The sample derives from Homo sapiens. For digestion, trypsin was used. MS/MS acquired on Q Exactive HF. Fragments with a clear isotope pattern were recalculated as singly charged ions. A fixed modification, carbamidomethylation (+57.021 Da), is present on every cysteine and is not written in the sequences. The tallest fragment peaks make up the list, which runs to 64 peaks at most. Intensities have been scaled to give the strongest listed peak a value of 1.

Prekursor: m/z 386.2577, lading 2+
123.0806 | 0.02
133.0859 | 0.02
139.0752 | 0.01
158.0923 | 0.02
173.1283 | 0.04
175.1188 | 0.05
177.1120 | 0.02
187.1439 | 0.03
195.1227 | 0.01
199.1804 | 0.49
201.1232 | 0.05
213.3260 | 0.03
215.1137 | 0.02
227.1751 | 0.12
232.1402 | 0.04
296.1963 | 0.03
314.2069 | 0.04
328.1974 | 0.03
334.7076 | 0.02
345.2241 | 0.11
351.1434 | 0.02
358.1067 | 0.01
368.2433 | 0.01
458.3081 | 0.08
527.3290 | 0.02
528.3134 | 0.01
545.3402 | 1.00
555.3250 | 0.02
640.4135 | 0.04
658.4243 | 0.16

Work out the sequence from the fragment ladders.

Given a precursor m/z of 386.2577 and a charge of 2+, the neutral mass equals 770.501 Da.

y-ion ladder, read starting at the C-terminus, from H2O plus a proton (19.018):
y1 175.1188: +156.1010 = R
y2 232.1402: +57.0214 = G
y3 345.2241: +113.0839 = L/I
y4 458.3081: +113.0840 = L/I
y5 545.3402: +87.0321 = S
y6 658.4243: +113.0841 = L/I
What remains between the final y ion and the whole peptide (MH+)? 113.08 = L/I

b-ion ladder, read starting at the N-terminus, from a single proton (1.007):
b2 227.1751: +226.1678 = a gap consistent with L/I + L/I
b3 314.2069: +87.0318 = S

Result: LLSLIGR, 770.501 Da (calculated). Telling L from I takes more than these masses.

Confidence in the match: firm
Assignments: y1-NH3+ = 158.09, internal LS-CO = 173.13, y1+ = 175.12, a2+ = 199.18, internal LS = 201.12, y2-NH3+ = 215.11, b2+ = 227.18, y2+ = 232.14, b3-H2O+ = 296.20, b3+ = 314.21, y3-NH3+ = 328.20, y3+ = 345.22, y4+ = 458.31, y5-H2O+ = 527.33, y5-NH3+ = 528.31, y5+ = 545.34, y6-H2O+ = 640.41, y6+ = 658.42